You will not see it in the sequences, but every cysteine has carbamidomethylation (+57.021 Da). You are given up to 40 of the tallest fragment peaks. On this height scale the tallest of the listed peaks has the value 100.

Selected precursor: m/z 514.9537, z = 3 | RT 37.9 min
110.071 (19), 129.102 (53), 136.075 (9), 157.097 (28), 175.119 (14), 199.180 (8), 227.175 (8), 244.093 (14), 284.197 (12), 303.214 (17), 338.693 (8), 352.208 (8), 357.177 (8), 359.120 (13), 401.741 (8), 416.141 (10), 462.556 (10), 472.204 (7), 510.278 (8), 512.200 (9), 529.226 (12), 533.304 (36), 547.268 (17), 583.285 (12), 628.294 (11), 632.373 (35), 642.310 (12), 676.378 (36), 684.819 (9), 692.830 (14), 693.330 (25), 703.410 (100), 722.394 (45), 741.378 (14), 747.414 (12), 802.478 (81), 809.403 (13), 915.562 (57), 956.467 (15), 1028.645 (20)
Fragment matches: 129.102 (a2), 157.097 (b2), 175.119 (y1), 199.180 (LL-CO internal), 227.175 (LL internal), 244.093 (DQ internal), 284.197 (LVA internal), 303.214 (y2), 352.208 (y6^2), 357.177 (DQL internal), 359.120 (DDQ internal), 401.741 (y7^2), 416.141 (GDDQ internal), 472.204 (DDQL internal), 533.304 (y4), 628.294 (b6), 632.373 (y5), 703.410 (y6), 722.394 (y13^2), 741.378 (b7), 802.478 (y7), 915.562 (y8), 1028.645 (y9)
Peptide: VGDDQLLVAVTEKR [0.99]
Modified residues: none | Precursor mass error: -1.3 ppm | Matched intensity: 72% | Cleavages seen: 10 of 13 | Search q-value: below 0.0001 | Residues the ladder does not order: D3-Q5, T11-E12

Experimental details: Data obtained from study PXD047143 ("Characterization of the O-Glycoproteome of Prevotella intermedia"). Sample origin: Prevotella intermedia ATCC 25611 = DSM 20706. Conditions of this sample: strain: ATCC 25611. Enzyme used for proteolysis: trypsin. The peptides were measured on Orbitrap Fusion Lumos.